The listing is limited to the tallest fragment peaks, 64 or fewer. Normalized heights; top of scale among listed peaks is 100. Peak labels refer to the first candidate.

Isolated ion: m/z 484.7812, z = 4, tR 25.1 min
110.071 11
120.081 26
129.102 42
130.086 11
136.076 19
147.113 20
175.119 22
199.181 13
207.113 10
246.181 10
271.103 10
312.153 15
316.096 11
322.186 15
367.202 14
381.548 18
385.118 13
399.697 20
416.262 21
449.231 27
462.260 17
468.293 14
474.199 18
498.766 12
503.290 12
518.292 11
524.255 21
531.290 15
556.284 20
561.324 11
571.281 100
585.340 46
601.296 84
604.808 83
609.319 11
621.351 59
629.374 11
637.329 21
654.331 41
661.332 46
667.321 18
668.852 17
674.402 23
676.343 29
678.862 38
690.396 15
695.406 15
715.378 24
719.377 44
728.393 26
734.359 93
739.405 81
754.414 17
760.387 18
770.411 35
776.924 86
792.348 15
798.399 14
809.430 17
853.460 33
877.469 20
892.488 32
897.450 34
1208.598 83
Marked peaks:
  110.071 imm(H)
  120.081 imm(F)
  129.102 y1-H2O
  130.086 y1-NH3
  147.113 y1
  246.181 y2
  312.153 int PVD
  381.548 y9^3+
  503.290 y8^2+
  518.292 y13^3+
  531.290 b14^3+
  621.351 y10^2+
  674.402 b12^2+
  678.862 y11^2+
  695.406 b7
  728.393 y12^2+
  776.924 y13^2+
  892.488 y7
Top candidate: AAIKPVDVHIFREDVVK
Est. probability: 99%
Mods: none | Chemical formula: C89H146N24O24 | Precursor error: +0.8 ppm | Intensity explained: 26% | Bond coverage: 11 of 16 | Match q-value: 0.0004 | From protein: KOW domain-containing protein (PPAR00522_LOCUS21718, A0A7S0VP55) | Location: 14-30

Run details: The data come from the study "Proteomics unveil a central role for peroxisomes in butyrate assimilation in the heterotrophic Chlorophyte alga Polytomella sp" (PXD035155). Organism(s): Polytomella sp. SAG 198.80. Experimental condition: strain: SAG 198.80; material: cells; medium: HBP medium with butyrate (1 gC/L); time: exponential growth phase. Proteins were digested with trypsin. Recorded on Q Exactive HF.